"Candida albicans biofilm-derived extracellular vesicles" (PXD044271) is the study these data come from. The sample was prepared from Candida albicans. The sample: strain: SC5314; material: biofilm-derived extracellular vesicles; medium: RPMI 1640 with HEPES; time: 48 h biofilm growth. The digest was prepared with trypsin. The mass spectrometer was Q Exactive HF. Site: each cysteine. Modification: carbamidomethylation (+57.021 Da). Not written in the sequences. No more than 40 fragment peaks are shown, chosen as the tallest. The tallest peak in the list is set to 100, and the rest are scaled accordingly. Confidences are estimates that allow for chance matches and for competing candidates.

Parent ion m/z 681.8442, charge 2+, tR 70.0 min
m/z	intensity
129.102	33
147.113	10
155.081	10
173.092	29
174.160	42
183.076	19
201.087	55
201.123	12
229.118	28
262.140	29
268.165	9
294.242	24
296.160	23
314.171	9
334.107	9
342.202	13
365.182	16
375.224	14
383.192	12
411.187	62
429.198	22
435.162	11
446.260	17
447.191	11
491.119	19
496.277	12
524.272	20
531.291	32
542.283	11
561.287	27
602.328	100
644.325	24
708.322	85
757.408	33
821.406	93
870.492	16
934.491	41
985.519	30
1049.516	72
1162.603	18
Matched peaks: y1 +K at 147.113, y2 +D at 262.140, y3 +I at 375.224, y4 +A at 446.260, y5 +D at 561.287, y6 +M[Oxidation] at 708.322, y7 +I at 821.406, y8 +L at 934.491, y9 +D at 1049.516, y10 +L at 1162.603, b2 +EA at 201.087, b3 +L at 314.171, b4 +D at 429.198, b5 +L at 542.283, y1-H2O at 129.102, y6-CH4SO at 644.325, y7-CH4SO at 757.408, y8-CH4SO at 870.492, y9-CH4SO at 985.519, b2-H2O at 183.076, b3-H2O at 296.160, b4-H2O at 411.187, b5-H2O at 524.272, a2 at 173.092, internal LD-CO at 201.123, internal LD at 229.118, internal M[Oxidation]DA at 334.107, internal LDL at 342.202, internal IM[Oxidation]DA at 447.191
Putative peptide: EALDLIM[Oxidation]DAIDK
Match confidence: 99%
Modified residues: oxidation on M7
Molecular formula: C58H99N13O22S
Calculated monoisotopic mass: 1361.6748 Da
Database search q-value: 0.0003
Protein match: Enolase 1 (ENO1, P30575)
Neutral mass: 1361.674 Da
Order not shown by the fragments: E1-A2